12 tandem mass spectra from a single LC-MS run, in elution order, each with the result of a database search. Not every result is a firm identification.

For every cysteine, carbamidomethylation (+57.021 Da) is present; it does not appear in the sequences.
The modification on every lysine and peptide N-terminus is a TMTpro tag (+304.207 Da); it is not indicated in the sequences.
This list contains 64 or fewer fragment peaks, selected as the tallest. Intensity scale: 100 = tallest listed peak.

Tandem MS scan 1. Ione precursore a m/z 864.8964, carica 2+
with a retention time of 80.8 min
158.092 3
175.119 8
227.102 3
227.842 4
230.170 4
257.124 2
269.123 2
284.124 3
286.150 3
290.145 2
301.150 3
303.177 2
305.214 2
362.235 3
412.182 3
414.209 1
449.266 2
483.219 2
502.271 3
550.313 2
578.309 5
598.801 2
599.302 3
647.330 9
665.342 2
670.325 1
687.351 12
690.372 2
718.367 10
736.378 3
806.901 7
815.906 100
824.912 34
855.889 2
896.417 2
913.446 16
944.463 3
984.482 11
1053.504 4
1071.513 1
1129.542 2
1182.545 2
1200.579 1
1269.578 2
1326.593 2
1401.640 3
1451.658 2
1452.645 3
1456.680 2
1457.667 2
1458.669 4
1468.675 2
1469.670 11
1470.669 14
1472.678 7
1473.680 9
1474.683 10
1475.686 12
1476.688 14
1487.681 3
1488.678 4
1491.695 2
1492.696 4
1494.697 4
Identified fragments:
815.906: p-98^2
913.446: y8
687.351: y6
984.482: y9
718.367: b5-98
647.330: b4-98
175.119: y1
578.309: b3
1053.504: y10-98
412.182: internal-PEGQ
227.102: internal-PE
362.235: b1
158.092: y1-17
944.463: b7-98
502.271: y4
284.124: internal-PEG
286.150: y2-17
1269.578: y12-98
483.219: internal-PEGQA
1129.542: b9-98
896.417: y8-17
1182.545: y11-98
449.266: b2
303.177: y2
855.889: p-18^2
550.313: a3
257.124: internal-QQ
305.214: cleaved tag
414.209: y3-17
1200.579: b10-98
670.325: y6-17
Best candidate: GSES[Phospho]APEGQAQQR
ID confidence: very strong
Other possibilities: none in contention
Theoretical neutral mass: 1727.7800 Da
Neutral mass: 1727.778 Da

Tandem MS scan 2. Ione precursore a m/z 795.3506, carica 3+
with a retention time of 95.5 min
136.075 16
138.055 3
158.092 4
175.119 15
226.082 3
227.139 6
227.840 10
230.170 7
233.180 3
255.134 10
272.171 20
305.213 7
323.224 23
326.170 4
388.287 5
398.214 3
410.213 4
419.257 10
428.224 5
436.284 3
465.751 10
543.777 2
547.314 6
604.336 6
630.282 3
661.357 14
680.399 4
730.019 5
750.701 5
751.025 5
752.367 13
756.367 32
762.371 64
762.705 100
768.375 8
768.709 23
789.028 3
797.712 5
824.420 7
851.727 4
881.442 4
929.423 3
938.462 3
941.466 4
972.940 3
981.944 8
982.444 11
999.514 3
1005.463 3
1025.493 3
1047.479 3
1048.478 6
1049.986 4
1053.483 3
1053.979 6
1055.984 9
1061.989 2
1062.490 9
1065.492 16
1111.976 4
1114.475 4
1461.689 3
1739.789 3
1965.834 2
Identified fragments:
136.075: immonium Y
661.357: b4
982.444: b18-98^2+i
419.257: b1
981.944: b18-98^2
305.213: cleaved tag
824.420: b5
604.336: b3
547.314: b2
881.442: b6
938.462: b7
1025.493: b8
Best candidate: NQGGYGGSSSSSSYGS[Phospho]GRRF via the M+2 peak
ID confidence: very weak
Other possibilities: NQGGYGGSSSSSS[Phospho]YGSGRRF via the M+2 peak [very weak]; NQGGYGGSS[Phospho]SSSSYGSGRRF via the M+2 peak [very weak]; NQGGYGGSSS[Phospho]SSSYGSGRRF via the M+2 peak [very weak]
These differ only in where the modification sits.
Neutral mass: 2383.030 Da (M+2 peak)

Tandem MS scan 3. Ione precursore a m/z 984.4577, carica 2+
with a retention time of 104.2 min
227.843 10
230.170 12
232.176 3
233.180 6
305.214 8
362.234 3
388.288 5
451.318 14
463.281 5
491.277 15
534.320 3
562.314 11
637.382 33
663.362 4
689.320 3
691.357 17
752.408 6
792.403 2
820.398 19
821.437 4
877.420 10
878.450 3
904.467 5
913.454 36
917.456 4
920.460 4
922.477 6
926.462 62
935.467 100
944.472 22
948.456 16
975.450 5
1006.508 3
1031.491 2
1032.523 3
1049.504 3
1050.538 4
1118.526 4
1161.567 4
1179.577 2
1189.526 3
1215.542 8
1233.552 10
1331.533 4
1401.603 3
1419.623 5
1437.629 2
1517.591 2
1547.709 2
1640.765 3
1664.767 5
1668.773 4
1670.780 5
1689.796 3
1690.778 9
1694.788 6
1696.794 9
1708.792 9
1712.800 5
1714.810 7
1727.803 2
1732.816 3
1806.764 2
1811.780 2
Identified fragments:
935.467: p-98^2
637.382: y3
820.398: b5
691.357: b4
948.456: b7
491.277: b2
451.318: y1
562.314: b3
1233.552: b10-98
877.420: b6
305.214: cleaved tag
752.408: y4
922.477: y6-98
1419.623: b12-98
975.450: p-18^2
463.281: a2
1050.538: y8-98
920.460: a7
1118.526: b9-98
821.437: y5-98
1331.533: b10
663.362: a4
1049.504: b8
362.234: b1
534.320: a3
792.403: a5
1517.591: b12
1179.577: y9-98
1031.491: b8-18
Best candidate: GEAEEGATS[Phospho]DGEK
ID confidence: very strong
Other possibilities: none in contention
Theoretical neutral mass: 1966.9018 Da
Neutral mass: 1966.901 Da

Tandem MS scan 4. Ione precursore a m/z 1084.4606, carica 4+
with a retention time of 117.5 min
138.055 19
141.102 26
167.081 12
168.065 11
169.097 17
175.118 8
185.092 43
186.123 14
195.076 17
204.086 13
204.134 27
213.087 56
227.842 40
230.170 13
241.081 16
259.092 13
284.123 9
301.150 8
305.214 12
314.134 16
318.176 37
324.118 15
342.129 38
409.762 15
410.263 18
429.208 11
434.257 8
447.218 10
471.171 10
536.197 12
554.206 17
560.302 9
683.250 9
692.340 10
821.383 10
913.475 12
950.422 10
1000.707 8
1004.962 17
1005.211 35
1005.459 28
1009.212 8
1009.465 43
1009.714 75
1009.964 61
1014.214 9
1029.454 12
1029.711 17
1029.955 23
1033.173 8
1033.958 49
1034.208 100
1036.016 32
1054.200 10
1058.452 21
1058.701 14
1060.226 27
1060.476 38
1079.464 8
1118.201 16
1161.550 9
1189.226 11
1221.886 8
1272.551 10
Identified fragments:
410.263: y5^2+i
409.762: y5^2
305.214: cleaved tag
692.340: b3
950.422: b5
821.383: b4
1079.464: b6
175.118: y1
434.257: b1
Best candidate: EEEEEEEEEEEEEEEDENDDSKS[Phospho]PGKGR via the M+2 peak
ID confidence: very weak
Other possibilities: EEEEEEEEEEEEEEEDEN[Deamidated]DDS[Phospho]KSPGKGR via the M+1 peak [very weak]; EEEEEEEEEEEEEEEDENDDS[Phospho]KSPGKGR via the M+2 peak [very weak]
Neutral mass: 4333.813 Da (M+2 peak)

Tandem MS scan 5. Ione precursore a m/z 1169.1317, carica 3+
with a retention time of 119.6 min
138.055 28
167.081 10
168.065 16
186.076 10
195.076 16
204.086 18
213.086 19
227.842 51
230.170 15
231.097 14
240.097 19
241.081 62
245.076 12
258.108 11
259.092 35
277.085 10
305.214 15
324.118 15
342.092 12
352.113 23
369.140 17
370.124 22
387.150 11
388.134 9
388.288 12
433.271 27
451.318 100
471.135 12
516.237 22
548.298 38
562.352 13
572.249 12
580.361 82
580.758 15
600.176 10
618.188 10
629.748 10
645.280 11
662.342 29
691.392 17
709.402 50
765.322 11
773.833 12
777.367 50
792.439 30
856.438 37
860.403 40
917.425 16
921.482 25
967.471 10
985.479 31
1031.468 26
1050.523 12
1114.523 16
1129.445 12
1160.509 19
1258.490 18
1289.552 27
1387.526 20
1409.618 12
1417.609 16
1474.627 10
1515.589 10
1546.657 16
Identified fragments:
451.318: y1
580.361: y2
241.081: internal-EE-18
777.367: b4
709.402: y3
860.403: b5-98
548.298: b2
856.438: y4
259.092: internal-EE
985.479: y5
792.439: y4-64
662.342: b3
433.271: b1
1289.552: b9-98
1031.468: b7-98
921.482: y5-64
370.124: internal-EEE-18
1387.526: b9
1160.509: b8-98
240.097: internal-EQ-18
1258.490: b8
691.392: y3-18
369.140: internal-EEQ-18
917.425: b6-98
1546.657: b11-98
1114.523: y6
1417.609: b10-98
305.214: cleaved tag
231.097: internal-EE-28
562.352: y2-18
245.076: internal-ED
1050.523: y6-64
1409.618: y9-64
1129.445: b7
258.108: internal-EQ
387.150: internal-EEQ
277.085: internal-EM[Oxidation]
967.471: y5-18
1515.589: b10
388.134: internal-EEE
Best candidate: QDNDT[Phospho]GNEEQEEEEDDEEEM[Oxidation]EEK via the M+1 peak
ID confidence: very strong
Other possibilities: none in contention
Theoretical neutral mass: 3503.3700 Da
Neutral mass: 3504.373 Da (M+1 peak)

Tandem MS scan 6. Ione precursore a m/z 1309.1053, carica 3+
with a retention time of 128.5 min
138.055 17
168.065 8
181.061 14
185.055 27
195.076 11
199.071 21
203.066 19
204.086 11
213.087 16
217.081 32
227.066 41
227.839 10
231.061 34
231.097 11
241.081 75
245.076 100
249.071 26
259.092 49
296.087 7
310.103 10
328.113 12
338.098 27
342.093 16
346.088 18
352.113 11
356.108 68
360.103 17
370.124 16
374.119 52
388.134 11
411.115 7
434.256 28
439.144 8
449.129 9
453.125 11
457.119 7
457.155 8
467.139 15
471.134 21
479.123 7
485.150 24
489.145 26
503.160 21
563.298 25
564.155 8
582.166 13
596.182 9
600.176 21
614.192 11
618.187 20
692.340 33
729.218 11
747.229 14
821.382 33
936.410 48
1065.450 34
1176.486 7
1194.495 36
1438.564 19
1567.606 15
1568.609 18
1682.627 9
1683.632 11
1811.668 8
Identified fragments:
356.108: internal-EED-18
374.119: internal-EED
936.410: b5
1194.495: b7
1065.450: b6
231.061: y2-18
692.340: b3
821.382: b4
434.256: b1
489.145: internal-DEED
249.071: y2
563.298: b2
503.160: internal-EEED
1438.564: b9
346.088: y3-18
1568.609: b10+i
360.103: internal-DED
370.124: internal-EEE-18
342.093: internal-DED-18
1567.606: b10
1683.632: b11+i
388.134: internal-EEE
1682.627: b11
1811.668: b12
479.123: y4
1176.486: b7-18
Best candidate: EEEEDEEDEEDEEEEEDEEDEDEEEDDDD
ID confidence: strong
Other possibilities: none in contention
Theoretical neutral mass: 3924.2964 Da
Neutral mass: 3924.294 Da

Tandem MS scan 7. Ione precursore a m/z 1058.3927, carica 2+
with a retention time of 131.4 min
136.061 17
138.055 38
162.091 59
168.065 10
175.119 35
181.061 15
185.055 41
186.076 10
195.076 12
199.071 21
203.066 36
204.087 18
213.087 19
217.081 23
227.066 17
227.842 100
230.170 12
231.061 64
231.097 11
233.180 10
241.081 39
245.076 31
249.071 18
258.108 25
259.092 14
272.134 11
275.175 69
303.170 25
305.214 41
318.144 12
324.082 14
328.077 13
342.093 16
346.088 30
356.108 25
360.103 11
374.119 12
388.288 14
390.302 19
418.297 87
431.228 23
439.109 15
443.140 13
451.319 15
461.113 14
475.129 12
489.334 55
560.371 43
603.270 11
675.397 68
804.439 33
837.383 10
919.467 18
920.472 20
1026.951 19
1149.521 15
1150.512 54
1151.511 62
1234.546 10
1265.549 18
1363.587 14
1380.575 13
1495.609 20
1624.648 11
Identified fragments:
418.297: b1
675.397: b4
231.061: y2-18
489.334: b2
560.371: b3
305.214: cleaved tag
804.439: b5
346.088: y3-18
356.108: internal-DEE-18
258.108: internal-AAD
920.472: b6+i
390.302: a1
249.071: y2
919.467: b6
342.093: internal-DED-18
1149.521: b8
461.113: internal-DDDD
374.119: internal-DEE
475.129: y4-18
360.103: internal-DED
Best candidate: LAADEDDDDDDEEDDD
ID confidence: very strong
Other possibilities: none in contention
Theoretical neutral mass: 2114.7732 Da
Neutral mass: 2114.771 Da

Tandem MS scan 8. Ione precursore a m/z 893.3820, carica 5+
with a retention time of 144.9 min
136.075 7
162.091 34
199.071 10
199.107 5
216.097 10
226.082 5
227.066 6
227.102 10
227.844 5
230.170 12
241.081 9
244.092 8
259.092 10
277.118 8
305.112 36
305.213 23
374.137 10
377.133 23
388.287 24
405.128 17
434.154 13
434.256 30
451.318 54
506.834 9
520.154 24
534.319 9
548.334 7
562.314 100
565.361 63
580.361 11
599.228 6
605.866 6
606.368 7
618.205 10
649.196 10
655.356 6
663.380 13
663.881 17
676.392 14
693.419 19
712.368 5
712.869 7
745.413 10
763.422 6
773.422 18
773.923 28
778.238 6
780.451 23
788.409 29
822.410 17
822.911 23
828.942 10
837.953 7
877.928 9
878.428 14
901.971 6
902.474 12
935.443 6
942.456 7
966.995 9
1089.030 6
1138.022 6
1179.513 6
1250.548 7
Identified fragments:
562.314: b2
565.361: y2
451.318: y1
434.256: b1
788.409: b4
780.451: y4
305.213: cleaved tag
693.419: y3
676.392: y3-17
618.205: internal-PEM[Oxidation]ED
374.137: internal-PEM[Oxidation]
534.319: a2
1250.548: b8
548.334: y2-17
1138.022: b14-98^2
763.422: y4-17
935.443: b5
1179.513: b7
Best candidate: EQPEM[Oxidation]EDANS[Phospho]EKS[Phospho]INEENGEVS[Phospho]EDQSQNK
ID confidence: moderate
Other possibilities: none in contention
Neutral mass: 4461.874 Da

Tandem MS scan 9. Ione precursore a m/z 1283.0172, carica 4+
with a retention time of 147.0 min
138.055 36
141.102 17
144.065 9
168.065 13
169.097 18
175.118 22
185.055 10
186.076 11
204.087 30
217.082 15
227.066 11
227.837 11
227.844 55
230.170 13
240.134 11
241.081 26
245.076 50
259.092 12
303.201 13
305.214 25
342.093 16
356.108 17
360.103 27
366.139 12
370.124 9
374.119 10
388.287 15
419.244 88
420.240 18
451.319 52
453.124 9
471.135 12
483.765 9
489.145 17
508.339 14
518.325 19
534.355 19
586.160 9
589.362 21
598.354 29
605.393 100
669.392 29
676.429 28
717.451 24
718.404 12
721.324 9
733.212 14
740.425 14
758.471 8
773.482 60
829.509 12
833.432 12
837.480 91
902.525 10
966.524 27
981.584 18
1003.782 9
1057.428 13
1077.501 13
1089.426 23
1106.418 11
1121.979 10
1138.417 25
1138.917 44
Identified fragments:
605.393: y3-64
837.480: y5
419.244: y5^2
773.482: y5-64
451.319: y1
598.354: y2
669.392: y3
676.429: y4-64
360.103: internal-EDD
966.524: y6
305.214: cleaved tag
534.355: y2-64
981.584: b3
356.108: internal-DEE-18
489.145: internal-EEDD
342.093: internal-EDD-18
740.425: y4
240.134: internal-PAA
902.525: y6-64
1121.979: b14-98^2
374.119: internal-DEE
483.765: y6^2
Best candidate: KEDS[Phospho]DEEEDDDSEEDEEDDEDEDEDEDEIEPAAM[Oxidation]K via the M+1 peak
ID confidence: weak
Other possibilities: KEDSDEEEDDDS[Phospho]EEDEEDDEDEDEDEDEIEPAAM[Oxidation]K via the M+1 peak [very weak]
These differ only in where the modification sits.
Neutral mass: 5128.040 Da (M+1 peak)

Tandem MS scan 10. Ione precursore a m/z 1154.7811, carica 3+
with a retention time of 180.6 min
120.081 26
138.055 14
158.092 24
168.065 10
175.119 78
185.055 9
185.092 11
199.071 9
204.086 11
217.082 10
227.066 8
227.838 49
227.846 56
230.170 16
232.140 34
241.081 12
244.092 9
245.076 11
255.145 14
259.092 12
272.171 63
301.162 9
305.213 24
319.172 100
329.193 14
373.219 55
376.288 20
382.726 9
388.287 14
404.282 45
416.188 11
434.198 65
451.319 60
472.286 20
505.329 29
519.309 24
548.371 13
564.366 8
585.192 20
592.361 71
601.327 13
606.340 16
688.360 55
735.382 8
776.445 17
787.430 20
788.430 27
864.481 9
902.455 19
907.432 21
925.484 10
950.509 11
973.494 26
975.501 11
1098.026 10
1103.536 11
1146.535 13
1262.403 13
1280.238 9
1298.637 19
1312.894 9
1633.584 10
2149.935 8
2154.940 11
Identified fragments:
175.119: y1
592.361: b3
272.171: y2
373.219: y3
688.360: y6
404.282: b1
505.329: b2
973.494: y9
305.213: cleaved tag
158.092: y1-17
376.288: a1
787.430: y7
472.286: y4
902.455: y8
1298.637: b11
776.445: b5
255.145: y2-17
601.327: y5
185.092: internal-SP
245.076: internal-DE
950.509: b7
217.082: internal-SE
199.071: internal-SE-18
564.366: a3
227.066: internal-DE-18
Best candidate: VTSPSSSSSSSSS[Phospho]DS[Phospho]ES[Phospho]DDEADVSEVTPR
ID confidence: very weak
Other possibilities: VTSPSSSSSSSS[Phospho]SDS[Phospho]ES[Phospho]DDEADVSEVTPR [very weak]; VTSPSSSSSSSS[Phospho]S[Phospho]DSES[Phospho]DDEADVSEVTPR [very weak]; VTSPSSSSSSSS[Phospho]S[Phospho]DS[Phospho]ESDDEADVSEVTPR [very weak]
These differ only in where the modification sits.
Neutral mass: 3461.321 Da

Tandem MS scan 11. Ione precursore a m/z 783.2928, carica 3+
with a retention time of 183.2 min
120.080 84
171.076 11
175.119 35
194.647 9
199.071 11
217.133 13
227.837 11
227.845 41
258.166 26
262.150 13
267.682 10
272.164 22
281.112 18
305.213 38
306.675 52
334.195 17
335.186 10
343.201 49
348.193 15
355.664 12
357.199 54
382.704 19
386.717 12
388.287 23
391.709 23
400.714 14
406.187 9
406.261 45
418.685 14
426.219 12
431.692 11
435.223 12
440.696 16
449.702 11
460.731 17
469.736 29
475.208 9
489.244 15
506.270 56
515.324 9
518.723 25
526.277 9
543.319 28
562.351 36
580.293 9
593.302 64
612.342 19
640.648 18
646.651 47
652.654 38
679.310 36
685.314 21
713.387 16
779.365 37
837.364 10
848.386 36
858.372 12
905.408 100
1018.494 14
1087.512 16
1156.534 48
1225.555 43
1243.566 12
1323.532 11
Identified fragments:
905.408: y9-98
120.080: immonium F
593.302: y5
506.270: y4
357.199: b4-98^2
306.675: b3-98^2
406.261: b1
305.213: cleaved tag
779.365: y7
848.386: y8-98
175.119: y1
543.319: b2
272.164: b2^2
612.342: b3-98
713.387: b4-98
440.696: b5-18^2
489.244: y4-17
1018.494: y10-98
400.714: b5-98^2
262.150: y2
355.664: b3^2
449.702: b5^2
406.187: b4^2
515.324: a2
Best candidate: THS[Phospho]TSS[Phospho]S[Phospho]LGS[Phospho]GESPFSR
ID confidence: weak
Other possibilities: THS[Phospho]TS[Phospho]SS[Phospho]LGS[Phospho]GESPFSR [very weak]; THS[Phospho]TS[Phospho]S[Phospho]SLGS[Phospho]GESPFSR [very weak]
These differ only in where the modification sits.
Neutral mass: 2346.857 Da

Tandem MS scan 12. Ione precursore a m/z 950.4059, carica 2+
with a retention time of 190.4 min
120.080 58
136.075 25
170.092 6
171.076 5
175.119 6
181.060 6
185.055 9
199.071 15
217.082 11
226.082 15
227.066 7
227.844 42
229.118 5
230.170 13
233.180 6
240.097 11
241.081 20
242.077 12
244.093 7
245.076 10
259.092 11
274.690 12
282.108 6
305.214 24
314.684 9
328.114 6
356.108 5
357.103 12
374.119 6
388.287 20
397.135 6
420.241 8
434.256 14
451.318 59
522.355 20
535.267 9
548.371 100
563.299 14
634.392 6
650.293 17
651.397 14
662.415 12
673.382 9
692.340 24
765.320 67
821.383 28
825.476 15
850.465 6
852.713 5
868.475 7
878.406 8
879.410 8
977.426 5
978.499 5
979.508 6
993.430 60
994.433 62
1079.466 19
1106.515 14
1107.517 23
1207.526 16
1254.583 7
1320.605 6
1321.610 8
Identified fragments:
821.383: b4
305.214: cleaved tag
692.340: b3
1079.466: b6
434.256: b1
563.299: b2
175.119: y1
Best candidate: EEEEEEEEEEER via the M+1 peak
ID confidence: weak
Other possibilities: none in contention
Neutral mass: 1898.797 Da (M+1 peak)

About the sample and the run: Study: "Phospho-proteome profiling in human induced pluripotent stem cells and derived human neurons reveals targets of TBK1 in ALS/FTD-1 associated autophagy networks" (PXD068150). Sample organism: Homo sapiens. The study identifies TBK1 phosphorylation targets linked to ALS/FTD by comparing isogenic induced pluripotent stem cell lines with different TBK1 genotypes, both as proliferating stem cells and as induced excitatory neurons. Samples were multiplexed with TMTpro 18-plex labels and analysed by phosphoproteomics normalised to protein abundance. Recorded for this sample: method: TMTpro 18-plex, Orbitrap HCD MS2. The proteins had been digested by trypsin. Frag. method: HCD.